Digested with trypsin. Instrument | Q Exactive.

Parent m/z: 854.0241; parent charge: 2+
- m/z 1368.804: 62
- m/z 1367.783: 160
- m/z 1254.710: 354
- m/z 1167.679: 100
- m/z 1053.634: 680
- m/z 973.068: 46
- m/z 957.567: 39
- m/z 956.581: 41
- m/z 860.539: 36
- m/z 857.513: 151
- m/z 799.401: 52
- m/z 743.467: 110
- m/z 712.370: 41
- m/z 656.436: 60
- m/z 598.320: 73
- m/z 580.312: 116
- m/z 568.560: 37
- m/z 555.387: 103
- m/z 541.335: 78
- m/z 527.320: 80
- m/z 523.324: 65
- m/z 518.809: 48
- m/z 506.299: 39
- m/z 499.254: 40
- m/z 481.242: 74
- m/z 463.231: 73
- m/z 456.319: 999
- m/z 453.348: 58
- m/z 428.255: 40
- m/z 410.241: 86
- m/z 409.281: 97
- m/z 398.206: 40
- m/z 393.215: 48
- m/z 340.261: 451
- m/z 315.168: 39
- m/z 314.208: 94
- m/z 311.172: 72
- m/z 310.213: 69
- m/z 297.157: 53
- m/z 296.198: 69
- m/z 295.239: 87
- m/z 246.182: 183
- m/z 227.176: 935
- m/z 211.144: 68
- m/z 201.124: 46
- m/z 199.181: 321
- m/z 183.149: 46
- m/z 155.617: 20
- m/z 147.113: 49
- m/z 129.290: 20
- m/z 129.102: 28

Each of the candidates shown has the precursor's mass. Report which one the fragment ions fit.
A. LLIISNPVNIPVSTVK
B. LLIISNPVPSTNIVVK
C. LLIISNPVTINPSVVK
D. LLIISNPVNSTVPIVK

Result: D, LLIISNPVNSTVPIVK.

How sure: almost certain
Annotation:
y(4): 456.319
b(2): 227.176
y(10): 1053.634
b(3): 340.261
y(12): 1254.710
a(2): 199.181
y(2): 246.182
y(13): 1367.783
y(8): 857.513
y(7): 743.467
y(5): 555.387
y(11): 1167.679
int. VPIV: 409.281
int. IIS: 314.208
y(10)^2: 527.320
int. PVNSTV: 598.320
int. NPV: 311.172
int. VPI: 310.213
int. IIS-18: 296.198
int. PI: 211.144
y(6): 656.436
b(4): 453.348
int. ISN-18: 297.157
y(1): 147.113
y(10)-17^2: 518.809
int. IS: 201.124
int. PI-28: 183.149
y(9): 956.581
int. SNPV: 398.206
int. IISN: 428.255
int. PVNST: 499.254
int. ISN: 315.168
y(1)-18: 129.102